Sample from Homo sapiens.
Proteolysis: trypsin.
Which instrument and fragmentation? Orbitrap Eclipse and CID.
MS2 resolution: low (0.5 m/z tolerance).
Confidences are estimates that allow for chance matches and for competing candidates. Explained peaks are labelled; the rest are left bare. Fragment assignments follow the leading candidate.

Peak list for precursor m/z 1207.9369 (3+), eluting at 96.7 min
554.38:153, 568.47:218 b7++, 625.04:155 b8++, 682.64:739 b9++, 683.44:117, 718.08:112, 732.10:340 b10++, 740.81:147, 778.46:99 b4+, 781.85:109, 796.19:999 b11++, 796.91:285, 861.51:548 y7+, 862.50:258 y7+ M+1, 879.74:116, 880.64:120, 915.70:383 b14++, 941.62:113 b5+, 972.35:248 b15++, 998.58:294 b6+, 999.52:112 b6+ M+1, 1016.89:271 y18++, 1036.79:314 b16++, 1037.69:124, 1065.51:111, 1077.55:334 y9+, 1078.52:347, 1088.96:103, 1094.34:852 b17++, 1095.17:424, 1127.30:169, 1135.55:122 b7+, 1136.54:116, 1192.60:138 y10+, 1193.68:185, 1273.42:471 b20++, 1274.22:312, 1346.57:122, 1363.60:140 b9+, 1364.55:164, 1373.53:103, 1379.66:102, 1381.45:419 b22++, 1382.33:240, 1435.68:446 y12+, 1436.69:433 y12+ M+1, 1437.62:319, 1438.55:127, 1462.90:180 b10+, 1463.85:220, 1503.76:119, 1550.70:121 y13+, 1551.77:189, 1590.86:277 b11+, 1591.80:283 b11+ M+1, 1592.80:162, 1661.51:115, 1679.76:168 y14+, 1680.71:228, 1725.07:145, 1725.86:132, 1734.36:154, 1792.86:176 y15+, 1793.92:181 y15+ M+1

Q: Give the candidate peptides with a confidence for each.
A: {"[TMTpro]-TVC[Carbamidomethyl]IYGHLDVQPAALEDGWDSEPFTLVER": "firm"}

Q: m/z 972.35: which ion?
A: For m/z 972.35, the assignment is b15++: the first 15 residues (TVCIYGHLDVQPAAL), charge 2+.

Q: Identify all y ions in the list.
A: y7, y9, y10, y12, y13, y14, y15 and y18.